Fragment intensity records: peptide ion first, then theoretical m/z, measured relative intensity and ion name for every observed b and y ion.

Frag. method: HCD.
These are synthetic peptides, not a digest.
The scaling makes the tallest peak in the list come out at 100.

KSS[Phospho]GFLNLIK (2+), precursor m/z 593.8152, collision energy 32
147.113	92	y1
216.134	25	b2
260.197	64	y2
350.657	5	b6++
373.281	17	y3
383.133	5	b3
407.678	4	b7++
487.324	15	y4
587.223	14	b5
600.408	13	y5
700.307	20	b6
747.476	5	y6
804.498	43	y7
814.349	100	b7
927.434	77	b8
971.496	13	y8
1040.518	20	b9
1058.528	8	y9

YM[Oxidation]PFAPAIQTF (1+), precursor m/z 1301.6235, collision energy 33
166.086	9	y1
267.134	3	y2
311.106	56	b2
395.193	20	y3
408.159	4	b3
508.277	5	y4
555.227	21	b4
579.314	2	y5
626.264	33	b5
676.366	100	y6
723.317	3	b6
747.404	19	y7
794.354	7	b7
907.438	8	b8
991.525	19	y9
1035.497	1	b9

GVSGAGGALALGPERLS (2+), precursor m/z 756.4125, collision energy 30
157.097	14	b2
244.129	7	b3
301.151	6	b4
372.188	13	b5
375.235	6	y3
429.209	5	b6
557.268	10	b8
601.330	27	y5
647.349	2	b15++
658.352	100	y6
670.352	11	b9
678.367	3	y15++
741.389	11	b10
771.436	53	y7
842.473	76	y8
854.473	6	b11
911.495	2	b12
955.557	48	y9
1026.594	17	y10
1083.616	26	y11
1140.637	64	y12
1211.674	12	y13
1268.696	12	y14
1355.728	13	y15

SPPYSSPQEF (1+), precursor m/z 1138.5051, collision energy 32
185.092	28	b2
282.145	29	b3
445.208	31	b4
520.240	100	y4
532.240	27	b5
607.272	13	y5
619.272	31	b6
954.420	16	y8
1051.473	45	y9

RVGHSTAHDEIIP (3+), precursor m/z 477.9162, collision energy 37
116.071	67	y1
225.632	2	b4++
229.155	2	y2
313.198	2	b3
319.672	1	b6++
355.191	2	b7++
423.720	16	b8++
450.257	4	b4
481.234	100	b9++
545.755	79	b10++
602.297	4	b11++
638.337	4	b6
709.374	18	b7
846.433	2	b8
961.460	2	b9
1090.502	2	b10

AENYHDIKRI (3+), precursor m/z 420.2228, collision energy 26
201.087	20	b2
265.195	20	y4++
288.203	3	y2
315.130	2	b3
322.708	2	y5++
391.238	27	y6++
416.298	9	y3
472.769	18	y7++
529.382	7	y4
529.791	100	y8++
594.312	54	y9++
644.409	15	y5
730.279	7	b6
781.468	12	y6

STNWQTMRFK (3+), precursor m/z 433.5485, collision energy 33
147.113	41	y1
189.087	18	b2
291.165	3	y4++
294.181	11	y2
341.689	5	y5++
450.282	13	y3
498.758	12	y7++
555.779	10	y8++
581.323	27	y4
682.370	100	y5
810.429	72	y6
996.508	12	y7